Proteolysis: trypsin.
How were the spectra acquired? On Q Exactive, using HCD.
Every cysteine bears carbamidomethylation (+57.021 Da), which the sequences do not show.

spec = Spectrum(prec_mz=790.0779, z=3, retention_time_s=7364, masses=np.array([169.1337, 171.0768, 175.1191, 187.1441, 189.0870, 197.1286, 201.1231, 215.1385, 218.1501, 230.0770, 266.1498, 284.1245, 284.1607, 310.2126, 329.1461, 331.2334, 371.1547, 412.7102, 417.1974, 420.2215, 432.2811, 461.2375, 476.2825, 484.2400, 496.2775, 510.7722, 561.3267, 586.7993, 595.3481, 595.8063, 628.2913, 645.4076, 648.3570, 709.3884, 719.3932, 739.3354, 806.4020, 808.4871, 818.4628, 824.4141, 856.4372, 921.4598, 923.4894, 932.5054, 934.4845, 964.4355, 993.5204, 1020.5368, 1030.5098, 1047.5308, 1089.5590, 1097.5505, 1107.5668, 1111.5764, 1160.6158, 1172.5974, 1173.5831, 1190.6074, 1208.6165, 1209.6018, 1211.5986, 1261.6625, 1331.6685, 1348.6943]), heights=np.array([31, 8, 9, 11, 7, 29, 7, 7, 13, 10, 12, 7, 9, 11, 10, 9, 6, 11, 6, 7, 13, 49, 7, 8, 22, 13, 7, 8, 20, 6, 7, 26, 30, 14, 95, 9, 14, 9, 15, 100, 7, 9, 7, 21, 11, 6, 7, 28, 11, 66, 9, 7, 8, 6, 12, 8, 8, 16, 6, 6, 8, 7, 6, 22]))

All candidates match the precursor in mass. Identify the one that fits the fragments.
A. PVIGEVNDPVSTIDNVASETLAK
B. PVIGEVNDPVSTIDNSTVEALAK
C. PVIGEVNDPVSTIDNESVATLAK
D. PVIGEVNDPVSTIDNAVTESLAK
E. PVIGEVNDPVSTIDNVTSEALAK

It's A: PVIGEVNDPVSTIDNVASETLAK. For the b and y ions, the match counts are 22 for A, 18 for B, 19 for C, 19 for D and 19 for E.

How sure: near certain, 99%
Peak assignments: 169.13 [a(2)]; 171.08 [int(ST-H2O)]; 187.14 [int(TI-CO)]; 189.09 [int(ST)]; 197.13 [b(2)]; 201.12 [y(2)-NH3]; 215.14 [int(TI)]; 218.15 [y(2)]; 230.08 [int(ND)]; 266.15 [int(PVS-H2O)]; 284.16 [int(PVS)]; 310.21 [b(3)]; 329.15 [int(VND)]; 331.23 [y(3)]; 417.20 [int(STID)]; 432.28 [y(4)]; 496.28 [b(5)]; 561.33 [y(5)]; 595.35 [b(6)]; 648.36 [y(6)]; 709.39 [b(7)]; 719.39 [y(7)]; 806.40 [b(8)-H2O]; 818.46 [y(8)]; 824.41 [b(8)]; 921.46 [b(9)]; 932.51 [y(9)]; 1020.54 [b(10)]; 1030.51 [y(10)-NH3]; 1047.53 [y(10)]; 1089.56 [b(11)-H2O]; 1107.57 [b(11)]; 1160.62 [y(11)]; 1190.61 [b(12)-H2O]; 1208.62 [b(12)]; 1261.66 [y(12)]; 1331.67 [y(13)-NH3]; 1348.69 [y(13)]